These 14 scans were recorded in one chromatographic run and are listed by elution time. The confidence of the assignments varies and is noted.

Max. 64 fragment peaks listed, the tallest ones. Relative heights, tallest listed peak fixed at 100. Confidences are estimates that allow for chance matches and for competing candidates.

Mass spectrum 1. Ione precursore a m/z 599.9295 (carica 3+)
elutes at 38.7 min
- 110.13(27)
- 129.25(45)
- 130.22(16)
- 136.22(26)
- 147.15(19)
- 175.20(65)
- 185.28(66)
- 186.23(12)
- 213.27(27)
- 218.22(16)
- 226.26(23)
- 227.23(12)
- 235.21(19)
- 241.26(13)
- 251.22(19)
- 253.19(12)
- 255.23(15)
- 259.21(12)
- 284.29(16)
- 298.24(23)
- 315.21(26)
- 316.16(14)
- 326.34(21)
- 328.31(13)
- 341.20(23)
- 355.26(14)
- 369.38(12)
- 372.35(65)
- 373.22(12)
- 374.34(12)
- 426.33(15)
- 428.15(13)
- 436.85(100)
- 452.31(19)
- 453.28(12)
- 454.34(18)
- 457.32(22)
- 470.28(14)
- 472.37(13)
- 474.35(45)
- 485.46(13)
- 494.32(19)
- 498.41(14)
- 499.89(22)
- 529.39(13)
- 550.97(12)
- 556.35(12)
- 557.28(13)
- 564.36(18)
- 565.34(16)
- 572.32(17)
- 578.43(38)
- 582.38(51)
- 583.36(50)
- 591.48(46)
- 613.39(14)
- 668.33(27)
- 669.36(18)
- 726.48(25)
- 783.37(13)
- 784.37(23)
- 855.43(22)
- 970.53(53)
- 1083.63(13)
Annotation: immonium H at 110.13, immonium Y at 136.22, y1 at 175.20, b2 at 251.22, y7++ at 428.15, y3 at 452.31, b8++ at 472.37, b5-H2O or y4-NH3 at 564.36, b5 at 582.38, y5 at 668.33, y6 at 783.37
Likeliest peptide: LHDESPYTADSEYNR at M+1
Match probability: 95%
Also possible: n/a
Protein's organism: Salmonella phage | Precursor neutral mass: 1796.767 Da (M+1 peak) | Residues whose order the peaks leave open: L1-H2, D3-S5, P6-T8, S11-E12, Y13-N14

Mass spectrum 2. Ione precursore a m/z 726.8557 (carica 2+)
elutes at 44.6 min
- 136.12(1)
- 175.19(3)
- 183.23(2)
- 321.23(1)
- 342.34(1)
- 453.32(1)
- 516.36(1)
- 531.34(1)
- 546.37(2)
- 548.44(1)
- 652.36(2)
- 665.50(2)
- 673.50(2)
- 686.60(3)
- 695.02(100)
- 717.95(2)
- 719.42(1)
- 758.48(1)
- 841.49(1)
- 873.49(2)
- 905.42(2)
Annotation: y1 at 175.19, b1 at 183.23, b4 at 516.36, y4 at 548.44, precursor-H2O++ at 717.95, b7 at 758.48
Likeliest peptide: (+26)-RGFEGGQM(ox)PLYR
Match probability: 35%
Also possible: n/a
Precursor neutral mass: 1451.697 Da

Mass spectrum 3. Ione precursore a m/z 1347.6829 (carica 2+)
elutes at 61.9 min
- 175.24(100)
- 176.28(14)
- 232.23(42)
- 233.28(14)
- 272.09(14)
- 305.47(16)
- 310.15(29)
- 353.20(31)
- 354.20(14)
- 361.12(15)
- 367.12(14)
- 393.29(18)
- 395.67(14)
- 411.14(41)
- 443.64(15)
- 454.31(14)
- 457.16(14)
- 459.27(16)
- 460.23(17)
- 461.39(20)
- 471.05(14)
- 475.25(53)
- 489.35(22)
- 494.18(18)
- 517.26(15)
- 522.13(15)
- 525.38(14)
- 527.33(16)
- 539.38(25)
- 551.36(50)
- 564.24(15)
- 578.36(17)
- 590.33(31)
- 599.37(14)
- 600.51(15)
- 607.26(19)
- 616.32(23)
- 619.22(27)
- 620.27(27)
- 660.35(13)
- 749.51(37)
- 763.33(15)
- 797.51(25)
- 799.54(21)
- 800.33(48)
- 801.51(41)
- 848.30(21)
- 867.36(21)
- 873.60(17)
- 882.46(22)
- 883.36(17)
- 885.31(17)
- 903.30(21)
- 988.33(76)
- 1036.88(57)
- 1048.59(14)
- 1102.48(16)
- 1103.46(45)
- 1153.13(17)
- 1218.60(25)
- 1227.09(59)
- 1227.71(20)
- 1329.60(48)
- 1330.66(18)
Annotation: y1 at 175.24, y4 at 475.25, b5 at 551.36, y5 at 590.33, b7 at 749.51, b8 at 848.30, y9 at 988.33, y10 at 1103.46, y11 at 1218.60, y24++ at 1227.09
Likeliest peptide: KLPPDTPVAAQTSIGDN(deam)GEIVDSNVR
Match probability: 85%
Also possible: n/a
Precursor neutral mass: 2693.351 Da | Residues whose order the peaks leave open: K1-L2, P3-D5, T6-P7, A9-G15, G18-V21, S23-V25

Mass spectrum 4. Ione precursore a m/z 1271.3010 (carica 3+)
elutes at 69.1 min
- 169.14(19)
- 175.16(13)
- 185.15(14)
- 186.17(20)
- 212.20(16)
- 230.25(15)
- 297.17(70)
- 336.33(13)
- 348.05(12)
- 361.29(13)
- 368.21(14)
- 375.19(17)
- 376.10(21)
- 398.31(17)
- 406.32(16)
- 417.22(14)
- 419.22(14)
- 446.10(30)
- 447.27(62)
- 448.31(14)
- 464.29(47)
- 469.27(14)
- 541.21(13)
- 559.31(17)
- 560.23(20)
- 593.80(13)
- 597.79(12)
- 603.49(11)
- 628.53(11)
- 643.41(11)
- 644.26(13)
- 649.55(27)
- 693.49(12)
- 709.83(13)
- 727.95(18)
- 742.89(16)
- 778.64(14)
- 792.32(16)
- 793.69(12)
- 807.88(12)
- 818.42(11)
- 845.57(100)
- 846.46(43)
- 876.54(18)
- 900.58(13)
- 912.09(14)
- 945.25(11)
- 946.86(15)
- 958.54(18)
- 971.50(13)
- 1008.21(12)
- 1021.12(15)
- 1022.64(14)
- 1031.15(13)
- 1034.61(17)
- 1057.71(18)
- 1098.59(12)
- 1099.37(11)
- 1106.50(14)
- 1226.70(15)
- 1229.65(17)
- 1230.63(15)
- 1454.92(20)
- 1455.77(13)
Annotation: b2-H2O at 212.20, b2 at 230.25, y3 at 361.29, b3-H2O or y7++ at 375.19, b4-NH3 at 447.27, b4 at 464.29, b5-H2O at 559.31, y6 at 649.55, y8 at 845.57, y8 iso1 at 846.46, y17++ at 876.54, y18++ at 912.09, y9 at 958.54, b21++ at 1031.15, y21++ at 1034.61, y10 at 1057.71, y12 at 1229.65, y12 iso1 at 1230.63, y14 at 1454.92, y14 iso1 at 1455.77
Likeliest peptide: QTYALPPRPDLSGGM(ox)GSASSAPAQ(deam)PQGDVLPVSNSTLK
Match probability: 45%
Also possible: QTYALPPRPDLSGGM(ox)GSASSAPAQPQ(deam)GDVLPVSNSTLK (confidence 25%); QTYALPPRPDLSGGM(ox)GSASSAPAQPQGDVLPVSNSTLK at M+1 (confidence 20%)
Precursor neutral mass: 3810.881 Da

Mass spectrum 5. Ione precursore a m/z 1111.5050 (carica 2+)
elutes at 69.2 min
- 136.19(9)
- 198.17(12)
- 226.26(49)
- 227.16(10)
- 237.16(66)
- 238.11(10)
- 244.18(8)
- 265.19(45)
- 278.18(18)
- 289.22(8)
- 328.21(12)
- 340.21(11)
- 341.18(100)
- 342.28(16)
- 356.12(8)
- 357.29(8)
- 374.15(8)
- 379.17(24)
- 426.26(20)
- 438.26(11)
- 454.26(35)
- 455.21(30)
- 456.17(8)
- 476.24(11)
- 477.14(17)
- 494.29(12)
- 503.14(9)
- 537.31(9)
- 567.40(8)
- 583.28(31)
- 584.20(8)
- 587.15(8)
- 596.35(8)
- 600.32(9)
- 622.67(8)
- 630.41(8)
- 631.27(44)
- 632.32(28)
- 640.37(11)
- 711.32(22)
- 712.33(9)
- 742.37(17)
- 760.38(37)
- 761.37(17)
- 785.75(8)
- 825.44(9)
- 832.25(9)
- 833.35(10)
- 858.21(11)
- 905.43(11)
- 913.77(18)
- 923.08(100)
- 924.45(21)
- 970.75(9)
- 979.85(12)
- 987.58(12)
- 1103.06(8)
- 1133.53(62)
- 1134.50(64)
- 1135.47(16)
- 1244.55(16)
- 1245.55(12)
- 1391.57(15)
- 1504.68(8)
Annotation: immonium Y at 136.19, a2 at 237.16, b2 at 265.19, b3 at 379.17, b4 at 476.24, y3-NH3 at 477.14, y3 at 494.29, y8++ at 567.40, b5-NH3 at 587.15, y4 at 631.27, y5-H2O at 742.37, y5 at 760.38, y5 iso1 at 761.37, b7 at 832.25, y6-H2O at 905.43, y8 at 1133.53, y9-NH3 at 1244.55, y9-NH3 iso1 at 1245.55
Likeliest peptide: TYNPQDIEQPLYEHW(diox)EK
Match probability: 45%
Also possible: n/a
Precursor neutral mass: 2220.995 Da

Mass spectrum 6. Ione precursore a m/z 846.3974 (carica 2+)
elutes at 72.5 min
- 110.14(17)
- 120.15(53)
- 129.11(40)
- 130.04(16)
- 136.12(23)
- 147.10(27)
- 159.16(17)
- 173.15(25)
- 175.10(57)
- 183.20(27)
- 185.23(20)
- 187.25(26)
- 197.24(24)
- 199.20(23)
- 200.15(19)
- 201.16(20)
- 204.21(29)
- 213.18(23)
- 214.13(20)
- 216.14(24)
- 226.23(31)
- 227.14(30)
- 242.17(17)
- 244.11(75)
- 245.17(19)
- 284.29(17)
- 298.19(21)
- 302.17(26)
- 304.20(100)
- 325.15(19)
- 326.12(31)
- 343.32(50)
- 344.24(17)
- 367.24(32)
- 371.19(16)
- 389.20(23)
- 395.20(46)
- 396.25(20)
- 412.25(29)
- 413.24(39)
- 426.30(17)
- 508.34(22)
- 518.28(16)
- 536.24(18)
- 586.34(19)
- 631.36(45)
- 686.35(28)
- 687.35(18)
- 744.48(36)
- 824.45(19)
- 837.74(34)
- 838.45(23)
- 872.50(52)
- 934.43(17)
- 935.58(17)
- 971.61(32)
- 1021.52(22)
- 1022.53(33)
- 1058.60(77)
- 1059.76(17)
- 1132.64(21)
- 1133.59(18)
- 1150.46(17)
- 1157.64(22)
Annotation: immonium F at 120.15, y1-H2O at 129.11, immonium Y at 136.12, y1 at 147.10, y2 at 204.21, a2 at 216.14, b2 at 244.11, b3-H2O at 325.15, b3-NH3 at 326.12, b3 at 343.32, y3 at 367.24, b4-H2O at 412.25, b4-NH3 at 413.24, y5 at 686.35, precursor-H2O++ at 837.74, y7 at 934.43, y8 at 1021.52
Likeliest peptide: QDVSLQSTFTW(diox)YGK
Match probability: 85%
Also possible: n/a
Precursor neutral mass: 1690.780 Da | Residues whose order the peaks leave open: Q1-D2, S4-Q6, T8-F9, T10-W11

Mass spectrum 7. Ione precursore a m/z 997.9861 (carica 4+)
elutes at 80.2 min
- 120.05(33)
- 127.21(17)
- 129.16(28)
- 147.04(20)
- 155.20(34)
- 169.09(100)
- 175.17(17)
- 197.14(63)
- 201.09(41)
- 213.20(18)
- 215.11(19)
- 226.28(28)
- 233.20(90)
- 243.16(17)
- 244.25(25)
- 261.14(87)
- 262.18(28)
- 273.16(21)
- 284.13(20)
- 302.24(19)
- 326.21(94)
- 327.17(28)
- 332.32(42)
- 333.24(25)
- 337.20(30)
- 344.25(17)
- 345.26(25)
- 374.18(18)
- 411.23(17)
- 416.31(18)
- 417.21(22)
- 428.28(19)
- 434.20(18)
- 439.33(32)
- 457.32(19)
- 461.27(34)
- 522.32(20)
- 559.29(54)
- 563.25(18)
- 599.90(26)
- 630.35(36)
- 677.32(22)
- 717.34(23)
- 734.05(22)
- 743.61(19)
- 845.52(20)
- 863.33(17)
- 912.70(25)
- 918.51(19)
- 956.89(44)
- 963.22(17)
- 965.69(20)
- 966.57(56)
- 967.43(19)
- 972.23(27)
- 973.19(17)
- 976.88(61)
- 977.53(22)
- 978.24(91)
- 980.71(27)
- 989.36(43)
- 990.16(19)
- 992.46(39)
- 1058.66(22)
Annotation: immonium F at 120.05, y1 at 147.04, a2 at 233.20, b2-H2O or y2-NH3 at 243.16, b2 at 261.14, b3 at 332.32, y3 at 374.18, b4 at 461.27, y5 at 559.29, y11++ at 599.90, y6 at 630.35, b6 at 677.32, y24+++ at 912.70, y18++ at 989.36, b10 at 1058.66
Likeliest peptide: FLAETDQGPVPVEITEVE(cam)DDHVVVDGNHM(ox)LAGQNLK
Match probability: 5%
Also possible: FLAETDQGPVPVEITE(cam)VEDDHVVVDGNHM(ox)LAGQNLK (confidence 5%); FLAETDQGPVPVE(cam)ITEVEDDHVVVDGNHM(ox)LAGQNLK (confidence 5%); FLAETDQGPVPVEITEVEDDH(cam)VVVDGNHM(ox)LAGQNLK (confidence 5%)
Too few site-determining ions to place the modification firmly.
Precursor neutral mass: 3987.915 Da

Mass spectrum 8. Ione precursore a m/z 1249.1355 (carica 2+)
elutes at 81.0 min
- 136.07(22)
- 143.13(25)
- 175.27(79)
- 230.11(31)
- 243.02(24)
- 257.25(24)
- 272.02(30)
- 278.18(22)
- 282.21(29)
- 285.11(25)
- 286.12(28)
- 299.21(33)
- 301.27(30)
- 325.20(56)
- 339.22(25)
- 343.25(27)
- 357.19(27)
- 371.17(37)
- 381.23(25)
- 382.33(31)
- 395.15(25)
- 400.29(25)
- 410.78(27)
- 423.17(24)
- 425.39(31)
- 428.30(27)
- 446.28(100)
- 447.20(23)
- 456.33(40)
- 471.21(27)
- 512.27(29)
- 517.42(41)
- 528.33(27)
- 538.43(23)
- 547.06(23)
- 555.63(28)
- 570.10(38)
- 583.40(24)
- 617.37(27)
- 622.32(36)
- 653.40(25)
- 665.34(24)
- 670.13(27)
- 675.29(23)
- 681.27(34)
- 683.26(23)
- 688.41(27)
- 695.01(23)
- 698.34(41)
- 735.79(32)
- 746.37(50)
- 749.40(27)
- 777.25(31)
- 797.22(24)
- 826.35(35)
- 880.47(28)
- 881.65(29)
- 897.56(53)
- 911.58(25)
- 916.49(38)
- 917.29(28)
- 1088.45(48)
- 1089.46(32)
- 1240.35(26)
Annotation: a2 at 143.13, b3 at 272.02, y2 at 278.18, b4-H2O at 325.20, b4 at 343.25, a5 or y4-H2O at 428.30, y4 at 446.28, y4 iso1 at 447.20, b5 at 456.33, y5 at 517.42, b6 at 570.10, b7 at 698.34, y7 at 746.37, b8 at 826.35, b9-NH3 at 880.47, b9 at 897.56, y9 at 916.49, y9 iso1 at 917.29, y11 at 1088.45, y11 iso1 at 1089.46
Likeliest peptide: AVTALNQQAPLAMVGDGINDAPAMK at M+1
Match probability: 99%
Also possible: n/a
Precursor neutral mass: 2496.256 Da (M+1 peak) | Residues whose order the peaks leave open: A1-T3, P10-V14, G15-D16, G17-I18, N19-D20, P22-A23, M24-K25

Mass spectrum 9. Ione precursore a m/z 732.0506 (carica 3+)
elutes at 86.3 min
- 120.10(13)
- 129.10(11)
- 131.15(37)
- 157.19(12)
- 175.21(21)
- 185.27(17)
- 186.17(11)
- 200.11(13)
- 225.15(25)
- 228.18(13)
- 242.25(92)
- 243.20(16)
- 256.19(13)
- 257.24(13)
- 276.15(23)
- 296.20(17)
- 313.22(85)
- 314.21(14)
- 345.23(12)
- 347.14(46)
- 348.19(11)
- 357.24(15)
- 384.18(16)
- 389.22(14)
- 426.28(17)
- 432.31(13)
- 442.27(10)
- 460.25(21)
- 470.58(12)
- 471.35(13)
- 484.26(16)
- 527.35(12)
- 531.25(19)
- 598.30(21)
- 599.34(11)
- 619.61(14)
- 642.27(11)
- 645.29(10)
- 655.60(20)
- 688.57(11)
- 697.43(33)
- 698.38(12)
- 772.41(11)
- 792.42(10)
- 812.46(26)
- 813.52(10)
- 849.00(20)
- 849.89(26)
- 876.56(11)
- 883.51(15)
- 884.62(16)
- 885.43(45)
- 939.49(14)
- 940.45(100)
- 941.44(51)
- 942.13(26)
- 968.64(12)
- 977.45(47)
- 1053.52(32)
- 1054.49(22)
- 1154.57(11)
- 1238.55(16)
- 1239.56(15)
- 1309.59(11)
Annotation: y1-H2O or b3++ at 157.19, y1 at 175.21, b2-NH3 at 225.15, b2 at 242.25, y2 at 276.15, b3-NH3 at 296.20, b3 at 313.22, y3 at 347.14, b4 at 426.28, y8++ at 442.27, y4 at 484.26, y10++ at 527.35, y5 at 598.30, y5 iso1 at 599.34, y13++ at 655.60, y6 at 697.43, y6 iso1 at 698.38, b7 at 772.41, y7 at 812.46, y7 iso1 at 813.52, y16++ at 849.89, y8 at 883.51, b8 or y17++ at 885.43, b9-NH3 at 939.49, y9 at 940.45, y19++ at 977.45, y10 at 1053.52, y10 iso1 at 1054.49, y12 at 1238.55, y12 iso1 at 1239.56, y13 at 1309.59
Likeliest peptide: IQALAGW(diox)IAGQIGADVNHATR
Match probability: 85%
Also possible: n/a
Precursor neutral mass: 2193.130 Da | Residues whose order the peaks leave open: I1-Q2, G6-W7, G10-Q11

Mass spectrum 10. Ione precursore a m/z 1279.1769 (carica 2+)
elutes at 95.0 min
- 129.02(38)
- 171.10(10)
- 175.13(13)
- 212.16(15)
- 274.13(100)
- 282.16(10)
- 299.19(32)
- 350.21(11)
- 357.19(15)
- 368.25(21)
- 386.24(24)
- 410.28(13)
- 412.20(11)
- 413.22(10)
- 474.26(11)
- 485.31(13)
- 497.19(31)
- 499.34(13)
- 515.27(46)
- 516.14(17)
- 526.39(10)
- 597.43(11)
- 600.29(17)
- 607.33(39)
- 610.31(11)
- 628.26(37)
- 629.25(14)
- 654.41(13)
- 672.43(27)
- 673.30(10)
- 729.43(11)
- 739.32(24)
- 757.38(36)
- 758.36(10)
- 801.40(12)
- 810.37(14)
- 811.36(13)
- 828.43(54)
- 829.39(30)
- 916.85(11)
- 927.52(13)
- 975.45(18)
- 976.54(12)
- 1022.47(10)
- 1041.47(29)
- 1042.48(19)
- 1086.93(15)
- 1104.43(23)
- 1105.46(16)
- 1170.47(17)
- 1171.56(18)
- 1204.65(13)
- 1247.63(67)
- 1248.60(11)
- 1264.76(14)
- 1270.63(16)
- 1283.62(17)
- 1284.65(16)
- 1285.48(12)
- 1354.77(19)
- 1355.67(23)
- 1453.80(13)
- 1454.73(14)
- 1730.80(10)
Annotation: y1-H2O at 129.02, b2 at 171.10, b3-NH3 at 282.16, b3 at 299.19, y3-H2O at 357.19, b4-H2O at 368.25, b4 at 386.24, y4 at 474.26, b5-H2O at 497.19, b5 at 515.27, b5 iso1 at 516.14, a6 at 600.29, b6-H2O at 610.31, b6 at 628.26, b6 iso1 at 629.25, y6-H2O at 654.41, y6 at 672.43, y6 iso1 at 673.30, a7 at 729.43, b7-H2O at 739.32, b7 at 757.38, b7 iso1 at 758.36, b8-H2O at 810.37, b8 or y7 at 828.43, y8 at 927.52, b9 at 975.45, b9 iso1 at 976.54, y9 at 1041.47, y9 iso1 at 1042.48, b10 at 1104.43, b10 iso1 at 1105.46, y11 at 1283.62, y11 iso1 at 1284.65, y12 at 1354.77, y13 at 1453.80, y13 iso1 at 1454.73
Likeliest peptide: (+26)-SGKSELEAFEVALENVRPTVEVK
Match probability: 90%
Also possible: n/a
Precursor neutral mass: 2556.339 Da | Residues whose order the peaks leave open: S1-G2, A8-F9, L13-E14, V16-R17, P18-T19, V20-K23

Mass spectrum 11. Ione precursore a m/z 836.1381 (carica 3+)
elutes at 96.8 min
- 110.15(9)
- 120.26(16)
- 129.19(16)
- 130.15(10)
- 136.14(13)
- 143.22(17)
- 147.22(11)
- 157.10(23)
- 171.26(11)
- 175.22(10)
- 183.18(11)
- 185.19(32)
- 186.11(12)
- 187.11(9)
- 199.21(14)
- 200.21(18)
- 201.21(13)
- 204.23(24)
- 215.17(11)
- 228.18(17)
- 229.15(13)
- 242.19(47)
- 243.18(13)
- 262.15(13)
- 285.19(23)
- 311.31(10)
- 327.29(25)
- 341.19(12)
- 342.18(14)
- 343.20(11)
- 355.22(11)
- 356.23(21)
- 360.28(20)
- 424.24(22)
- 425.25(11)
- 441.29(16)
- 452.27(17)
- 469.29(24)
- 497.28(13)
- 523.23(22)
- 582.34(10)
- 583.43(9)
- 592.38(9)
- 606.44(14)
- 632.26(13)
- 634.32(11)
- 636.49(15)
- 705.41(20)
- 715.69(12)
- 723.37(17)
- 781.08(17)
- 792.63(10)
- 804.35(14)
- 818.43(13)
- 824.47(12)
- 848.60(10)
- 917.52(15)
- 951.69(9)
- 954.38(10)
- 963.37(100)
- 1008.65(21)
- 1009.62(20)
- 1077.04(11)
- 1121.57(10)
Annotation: immonium H at 110.15, immonium Y at 136.14, y1 at 147.22, a2 at 157.10, b2 at 185.19, y2 at 204.23, b3 at 242.19, y5++ at 262.15, y3-H2O at 285.19, a4 at 327.29, b4 at 355.22, y4 at 360.28, a5 at 441.29, b5-NH3 at 452.27, b5 at 469.29, y5 at 523.23, b6 at 582.34, y6 at 636.49, y7-H2O at 705.41, y7 at 723.37, y8 at 824.47, y18++ at 963.37, y10 at 1008.65, y11 at 1121.57
Likeliest peptide: IAGINIPDQK(fo)HAVIALTSIYGVGK
Match probability: 90%
Also possible: n/a
Precursor neutral mass: 2505.392 Da | Residues whose order the peaks leave open: I1-A2, P7-V13, A15-L16, G21-V22

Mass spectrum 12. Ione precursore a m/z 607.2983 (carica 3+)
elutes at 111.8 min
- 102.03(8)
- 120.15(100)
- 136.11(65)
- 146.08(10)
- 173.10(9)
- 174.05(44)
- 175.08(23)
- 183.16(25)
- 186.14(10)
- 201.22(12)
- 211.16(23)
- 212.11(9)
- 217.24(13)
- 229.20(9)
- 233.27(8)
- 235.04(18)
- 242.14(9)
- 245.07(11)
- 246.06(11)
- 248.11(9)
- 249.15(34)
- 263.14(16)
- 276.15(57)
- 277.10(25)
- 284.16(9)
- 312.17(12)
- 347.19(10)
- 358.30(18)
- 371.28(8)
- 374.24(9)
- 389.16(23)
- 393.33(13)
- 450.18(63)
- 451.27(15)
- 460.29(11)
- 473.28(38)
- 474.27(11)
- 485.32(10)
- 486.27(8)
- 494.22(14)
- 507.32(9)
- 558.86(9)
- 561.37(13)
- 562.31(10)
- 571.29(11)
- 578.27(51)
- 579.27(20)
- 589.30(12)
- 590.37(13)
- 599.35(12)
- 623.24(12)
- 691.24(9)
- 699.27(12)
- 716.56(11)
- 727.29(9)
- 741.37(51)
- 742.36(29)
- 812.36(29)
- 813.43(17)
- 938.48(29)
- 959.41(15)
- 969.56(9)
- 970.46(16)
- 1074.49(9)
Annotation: immonium F at 120.15, immonium Y at 136.11, y1 at 175.08, y2 at 246.06, a2 at 248.11, b2 at 276.15, b3 at 389.16, y3 at 393.33, y4 at 450.18, y4 iso1 at 451.27, a5 at 571.29, y5 at 578.27, y5 iso1 at 579.27, b5 at 599.35, y12++ at 716.56, y6 at 741.37, y6 iso1 at 742.36, y7 at 812.36, y7 iso1 at 813.43, y8 at 959.41, y9 at 1074.49
Likeliest peptide: GW(diox)LPLFDFAYQGFAR
Match probability: 90%
Also possible: n/a
Precursor neutral mass: 1818.873 Da | Residues whose order the peaks leave open: G1-W2, P4-L5

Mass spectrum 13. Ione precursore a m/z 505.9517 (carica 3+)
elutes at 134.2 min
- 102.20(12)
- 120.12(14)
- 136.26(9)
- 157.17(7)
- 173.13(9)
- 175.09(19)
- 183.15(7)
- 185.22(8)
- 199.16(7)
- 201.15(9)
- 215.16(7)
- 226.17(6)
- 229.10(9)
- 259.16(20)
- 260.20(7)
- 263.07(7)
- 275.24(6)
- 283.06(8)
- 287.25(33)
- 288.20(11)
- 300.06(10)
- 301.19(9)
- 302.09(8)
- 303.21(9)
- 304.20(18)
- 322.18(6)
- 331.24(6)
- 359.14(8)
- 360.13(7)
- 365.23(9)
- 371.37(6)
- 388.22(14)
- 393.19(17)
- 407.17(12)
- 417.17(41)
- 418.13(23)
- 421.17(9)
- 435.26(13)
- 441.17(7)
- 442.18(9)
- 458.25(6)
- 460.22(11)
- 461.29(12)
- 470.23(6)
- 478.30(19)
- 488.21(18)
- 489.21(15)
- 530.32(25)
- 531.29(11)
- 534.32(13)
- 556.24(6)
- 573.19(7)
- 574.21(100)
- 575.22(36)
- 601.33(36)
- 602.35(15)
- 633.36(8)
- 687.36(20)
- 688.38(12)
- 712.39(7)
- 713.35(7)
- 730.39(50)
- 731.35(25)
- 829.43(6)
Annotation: immonium F at 120.12, y1-H2O at 157.17, y1 at 175.09, a2 at 259.16, b2 at 287.25, y2 at 304.20, b3 at 388.22, y3 at 417.17, b4-H2O at 441.17, b8++ at 458.25, y4 at 530.32, y4 iso1 at 531.29, b5 at 574.21, b5 iso1 at 575.22, y5 at 601.33, y5 iso1 at 602.35, b6 at 687.36, y6-H2O at 712.39, y6 at 730.39, y6 iso1 at 731.35, y7 at 829.43
Likeliest peptide: (+26)-FLTADIVEAILER
Match probability: 85%
Also possible: n/a
Precursor neutral mass: 1514.833 Da | Residues whose order the peaks leave open: F1-L2, A4-D5

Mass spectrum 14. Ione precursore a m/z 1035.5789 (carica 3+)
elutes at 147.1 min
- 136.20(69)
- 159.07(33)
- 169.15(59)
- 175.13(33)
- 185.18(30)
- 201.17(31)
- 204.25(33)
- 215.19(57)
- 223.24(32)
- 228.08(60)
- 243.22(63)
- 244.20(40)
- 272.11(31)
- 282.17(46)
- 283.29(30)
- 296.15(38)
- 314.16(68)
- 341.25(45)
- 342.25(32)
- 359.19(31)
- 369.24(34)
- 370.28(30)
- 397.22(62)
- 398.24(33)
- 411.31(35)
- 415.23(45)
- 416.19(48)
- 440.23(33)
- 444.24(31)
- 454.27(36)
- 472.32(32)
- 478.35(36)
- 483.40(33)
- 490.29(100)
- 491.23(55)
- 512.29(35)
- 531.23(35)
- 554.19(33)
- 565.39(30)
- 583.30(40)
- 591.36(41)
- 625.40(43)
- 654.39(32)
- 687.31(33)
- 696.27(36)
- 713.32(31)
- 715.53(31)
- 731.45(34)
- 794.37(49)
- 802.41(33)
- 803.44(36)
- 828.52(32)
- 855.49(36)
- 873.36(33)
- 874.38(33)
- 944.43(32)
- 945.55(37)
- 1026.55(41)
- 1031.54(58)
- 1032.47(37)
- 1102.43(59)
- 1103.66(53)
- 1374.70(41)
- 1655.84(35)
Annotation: nothing assigned
Likeliest peptide: no confident match
Precursor neutral mass: 3103.715 Da

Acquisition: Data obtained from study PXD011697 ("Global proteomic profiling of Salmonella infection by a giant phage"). Organism: Salmonella phage SPN3US. Experimental condition: material: cells; medium: M9CA medium with glucose. Proteins were proteolysed with trypsin. Mass spectrometer used: Orbitrap Fusion Lumos. Fragments were measured at unit resolution, so match them within 0.5 m/z.